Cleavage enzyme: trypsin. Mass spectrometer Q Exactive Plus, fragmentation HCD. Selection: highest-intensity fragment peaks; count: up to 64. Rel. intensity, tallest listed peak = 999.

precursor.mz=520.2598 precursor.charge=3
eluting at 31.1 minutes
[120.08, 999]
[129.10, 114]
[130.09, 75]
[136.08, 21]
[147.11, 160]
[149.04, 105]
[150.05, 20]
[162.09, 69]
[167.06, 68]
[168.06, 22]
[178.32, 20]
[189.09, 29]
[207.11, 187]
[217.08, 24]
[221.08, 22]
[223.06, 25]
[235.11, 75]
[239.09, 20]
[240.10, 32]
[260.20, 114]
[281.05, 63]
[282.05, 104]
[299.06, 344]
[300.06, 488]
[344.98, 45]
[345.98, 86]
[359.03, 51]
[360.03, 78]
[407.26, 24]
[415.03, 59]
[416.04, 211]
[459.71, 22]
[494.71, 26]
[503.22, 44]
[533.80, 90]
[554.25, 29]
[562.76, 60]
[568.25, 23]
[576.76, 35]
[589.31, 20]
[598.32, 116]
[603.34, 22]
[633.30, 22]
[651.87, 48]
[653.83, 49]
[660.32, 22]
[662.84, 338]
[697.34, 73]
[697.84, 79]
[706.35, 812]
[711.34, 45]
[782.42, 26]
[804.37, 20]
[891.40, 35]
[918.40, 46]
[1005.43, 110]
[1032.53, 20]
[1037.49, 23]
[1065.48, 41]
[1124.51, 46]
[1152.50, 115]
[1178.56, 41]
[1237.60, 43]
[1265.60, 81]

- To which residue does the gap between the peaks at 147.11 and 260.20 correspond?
  Observed difference: 113.09. Matching residue: leucine or isoleucine (L/I). Residue mass: 113.08.

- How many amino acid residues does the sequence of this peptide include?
  The peptide has 12 residues.

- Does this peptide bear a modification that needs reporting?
  No modification to report.

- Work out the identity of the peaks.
  147.11 (y1 +K), 260.20 (y2 +L), 407.26 (y3 +F), 782.42 (y6 +FNN), 533.80 (y8^2 +QR), 598.32 (y9^2 +E), 662.84 (y10^2 +E), 706.35 (y11^2 +S), 235.11 (b2 +FS), 1152.50 (b9), 576.76 (b9^2), 129.10 (y1-H2O), 130.09 (y1-NH3), 589.31 (y9-H2O^2), 653.83 (y10-H2O^2), 697.34 (y11-H2O^2), 697.84 (y11-NH3^2), 568.25 (b9-NH3^2), 207.11 (a2), 1124.51 (a9), 189.09 (int. SE-CO), 217.08 (int. SE), 120.08 (imm(F))

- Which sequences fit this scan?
  FSEEQRFNNFLK
Confidence: 0.99

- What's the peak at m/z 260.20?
  mz=260.20; ion=y2; description=the last 2 residues (LK), charge 1+

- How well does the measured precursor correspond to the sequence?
  The mass error is 0.0 ppm, as the calculated m/z is 520.2598.

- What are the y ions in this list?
  y1, y2, y3, y6, y8, y9, y10 and y11.